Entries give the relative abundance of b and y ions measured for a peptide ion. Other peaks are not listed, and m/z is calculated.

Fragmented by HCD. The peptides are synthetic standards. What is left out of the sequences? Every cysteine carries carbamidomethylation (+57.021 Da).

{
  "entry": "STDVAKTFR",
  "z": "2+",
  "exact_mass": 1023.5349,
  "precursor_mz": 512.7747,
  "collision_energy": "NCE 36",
  "masses": [175.119, 189.087, 276.169, 304.114, 311.687, 322.187, 361.221, 403.182, 418.735, 423.235, 469.259, 551.330, 622.367, 721.436, 836.462, 937.510],
  "heights": [160, 160, 30, 420, 50, 60, 100, 40, 110, 290, 80, 400, 999, 370, 539, 30],
  "ion": ["y1", "b2", "y4^2", "b3", "y5^2", "y2", "y6^2", "b4", "y7^2", "y3", "y8^2", "y4", "y5", "y6", "y7", "y8"]
}

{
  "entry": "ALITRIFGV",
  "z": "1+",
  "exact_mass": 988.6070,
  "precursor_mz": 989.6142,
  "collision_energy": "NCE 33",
  "masses": [185.128, 298.213, 322.176, 399.260, 435.260, 555.361, 591.361, 668.445, 692.409, 805.493, 815.514, 872.535, 918.577],
  "heights": [375, 593, 31, 343, 31, 999, 156, 156, 156, 31, 156, 187, 31],
  "ion": ["b2", "b3", "y3", "b4", "y4", "b5", "y5", "b6", "y6", "y7", "b7", "b8", "y8"]
}

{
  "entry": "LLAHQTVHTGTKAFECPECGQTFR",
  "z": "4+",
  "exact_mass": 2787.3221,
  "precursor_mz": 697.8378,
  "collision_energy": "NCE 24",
  "masses": [227.175, 450.756, 497.724, 577.740, 598.970, 608.315, 674.335, 768.346, 831.046, 854.725, 897.951, 944.919, 994.441],
  "heights": [250, 250, 999, 250, 749, 749, 749, 999, 250, 999, 500, 250, 749],
  "ion": ["b2", "b8^2", "y8^2", "y9^2", "b16^3", "y5", "b18^3", "y6", "y21^3", "y22^3", "b16^2", "y16^2", "y8"]
}

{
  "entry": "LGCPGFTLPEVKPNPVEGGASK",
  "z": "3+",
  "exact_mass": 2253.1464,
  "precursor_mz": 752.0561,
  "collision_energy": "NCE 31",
  "masses": [147.113, 171.113, 234.145, 305.182, 331.143, 362.203, 372.698, 419.225, 428.196, 478.246, 485.218, 542.293, 548.267, 591.828, 632.286, 647.336, 656.349, 704.875, 733.334, 744.389, 761.417, 811.941, 846.418, 858.432, 885.475, 913.986, 955.484, 962.512, 975.493, 1042.528, 1071.038, 1072.513, 1083.579, 1171.582, 1182.648, 1311.690, 1408.743, 1521.827, 1622.875],
  "heights": [70, 140, 110, 30, 769, 60, 20, 220, 20, 100, 40, 90, 140, 90, 50, 50, 20, 999, 20, 320, 230, 230, 30, 50, 100, 200, 809, 849, 20, 20, 40, 20, 180, 10, 90, 40, 639, 40, 30],
  "ion": ["y1", "b2", "y2", "y3", "b3", "y4", "y8^2", "y5", "b4", "y10^2", "b5", "y11^2", "y6", "y12^2", "b6", "y7", "y13^2", "y14^2", "b7", "y8", "y15^2", "y16^2", "b8", "y9", "y17^2", "y18^2", "y10", "y19^2", "b19^2", "y20^2", "y21^2", "b10", "y11", "b11", "y12", "y13", "y14", "y15", "y16"]
}

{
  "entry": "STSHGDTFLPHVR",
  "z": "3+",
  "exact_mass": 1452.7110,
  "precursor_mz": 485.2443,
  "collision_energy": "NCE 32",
  "masses": [175.119, 189.087, 206.127, 254.653, 274.187, 311.195, 411.246, 413.178, 470.199, 508.299, 585.226, 589.807, 621.383, 633.323, 686.274, 768.452, 833.342, 946.427, 1041.548],
  "heights": [80, 10, 50, 300, 60, 20, 150, 20, 20, 999, 50, 30, 70, 10, 130, 10, 150, 30, 20],
  "ion": ["y1", "b2", "y3^2", "y4^2", "y2", "y5^2", "y3", "b4", "b5", "y4", "b6", "y10^2", "y5", "y11^2", "b7", "y6", "b8", "b9", "y9"]
}

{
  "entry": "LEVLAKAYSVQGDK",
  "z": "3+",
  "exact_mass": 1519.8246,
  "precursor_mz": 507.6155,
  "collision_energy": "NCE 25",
  "masses": [147.113, 243.134, 319.161, 342.202, 447.220, 498.261, 533.780, 546.288, 590.322, 633.320, 639.856, 704.378, 796.384, 867.421, 995.516, 1066.553],
  "heights": [20, 390, 30, 70, 40, 70, 160, 20, 290, 60, 999, 330, 60, 100, 30, 40],
  "ion": ["y1", "b2", "y3", "b3", "y4", "y9^2", "y10^2", "y5", "y11^2", "y6", "y12^2", "y13^2", "y7", "y8", "y9", "y10"]
}